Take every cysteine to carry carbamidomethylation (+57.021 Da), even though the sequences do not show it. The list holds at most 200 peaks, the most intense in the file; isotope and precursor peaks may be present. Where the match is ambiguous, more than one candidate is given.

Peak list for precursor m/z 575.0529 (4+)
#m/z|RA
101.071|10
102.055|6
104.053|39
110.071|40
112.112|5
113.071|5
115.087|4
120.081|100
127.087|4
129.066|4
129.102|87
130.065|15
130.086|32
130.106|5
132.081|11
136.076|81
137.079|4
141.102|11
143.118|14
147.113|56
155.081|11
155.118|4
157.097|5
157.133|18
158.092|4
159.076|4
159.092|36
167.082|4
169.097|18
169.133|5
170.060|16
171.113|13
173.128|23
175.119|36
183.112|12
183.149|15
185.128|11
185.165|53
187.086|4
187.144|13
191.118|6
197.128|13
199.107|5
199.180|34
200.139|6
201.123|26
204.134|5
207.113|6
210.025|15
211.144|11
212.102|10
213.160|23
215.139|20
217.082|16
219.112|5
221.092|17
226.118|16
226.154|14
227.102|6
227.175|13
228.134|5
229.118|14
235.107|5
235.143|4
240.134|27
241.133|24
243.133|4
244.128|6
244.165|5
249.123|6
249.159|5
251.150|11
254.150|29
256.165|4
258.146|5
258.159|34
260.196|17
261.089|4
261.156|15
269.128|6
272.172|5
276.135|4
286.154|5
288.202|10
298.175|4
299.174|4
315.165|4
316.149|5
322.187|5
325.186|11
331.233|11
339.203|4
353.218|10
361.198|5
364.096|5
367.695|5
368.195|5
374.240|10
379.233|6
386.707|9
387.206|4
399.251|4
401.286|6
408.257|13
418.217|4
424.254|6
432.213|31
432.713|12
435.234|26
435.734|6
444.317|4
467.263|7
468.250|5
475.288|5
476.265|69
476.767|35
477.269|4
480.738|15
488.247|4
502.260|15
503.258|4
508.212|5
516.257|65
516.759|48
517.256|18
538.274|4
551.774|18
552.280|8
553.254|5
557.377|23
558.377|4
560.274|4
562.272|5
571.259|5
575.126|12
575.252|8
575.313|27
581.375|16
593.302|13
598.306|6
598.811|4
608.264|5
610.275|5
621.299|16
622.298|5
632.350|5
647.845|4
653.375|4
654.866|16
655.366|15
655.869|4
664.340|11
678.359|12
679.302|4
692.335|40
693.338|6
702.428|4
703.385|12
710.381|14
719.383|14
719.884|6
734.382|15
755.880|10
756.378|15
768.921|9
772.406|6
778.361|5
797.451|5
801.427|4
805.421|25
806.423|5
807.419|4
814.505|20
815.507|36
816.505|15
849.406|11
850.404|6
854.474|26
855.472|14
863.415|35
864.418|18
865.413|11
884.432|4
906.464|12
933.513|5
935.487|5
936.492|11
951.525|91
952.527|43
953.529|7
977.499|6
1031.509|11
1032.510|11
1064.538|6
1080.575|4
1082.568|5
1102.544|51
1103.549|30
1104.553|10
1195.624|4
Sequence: [Delta:H(2)C(2)]-INAVAHACPAALMPGSEHLALK
Estimated probability: 0.85
Could also be: something unlisted, probability 0.15
Modified residues: an acetaldehyde adduct on the N-terminus
Precursor mass error: +0.2 ppm
Share of listed intensity explained: 41%
Cleavages seen: 18 of 21
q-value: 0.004
Observed mass: 2296.182 Da
Peak assignments: 147.113 = y1, 260.196 = y2, 331.233 = y3, 444.317 = y4, 581.375 = y5, 797.451 = y7, 854.474 = y8, 951.525 = y9, 476.265 = y9^2, 1082.568 = y10, 254.150 = b2, 325.186 = b3, 424.254 = b4, 632.350 = b6, 703.385 = b7, 863.415 = b8, 432.213 = b8^2, 480.738 = b9^2, 1031.509 = b10, 516.257 = b10^2, 1102.544 = b11, 551.774 = b11^2, 129.102 = y1-H2O, 130.086 = y1-NH3, 933.513 = y9-H2O, 467.263 = y9-H2O^2, 112.112 = a1, 226.154 = a2, 240.134 = int PAA, 256.165 = int AAL, 322.187 = int HLA, 353.218 = int PAAL, 387.206 = int AALM, 508.212 = int PGSEH, 621.299 = int PGSEHL, 102.055 = immonium E, 104.053 = immonium M, 110.071 = immonium H, 130.106 = y1-H2O 13C, 432.713 = b8^2 13C, 476.767 = y9^2 13C, 477.269 = y9^2 13C2, 516.759 = b10^2 13C, 517.256 = b10^2 13C2, 552.280 = b11^2 13C, 622.298 = int PGSEHL 13C, 855.472 = y8 13C, 864.418 = b8 13C, 865.413 = b8 13C2, 952.527 = y9 13C, 953.529 = y9 13C2, 1032.510 = b10 13C, 1103.549 = b11 13C, 1104.553 = b11 13C2

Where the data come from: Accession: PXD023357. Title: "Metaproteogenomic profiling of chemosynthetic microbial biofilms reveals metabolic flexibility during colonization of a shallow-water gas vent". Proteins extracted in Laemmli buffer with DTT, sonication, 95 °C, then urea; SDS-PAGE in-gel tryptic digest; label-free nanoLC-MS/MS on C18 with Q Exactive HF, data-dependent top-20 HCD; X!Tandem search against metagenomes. Proteins were cut into peptides with trypsin.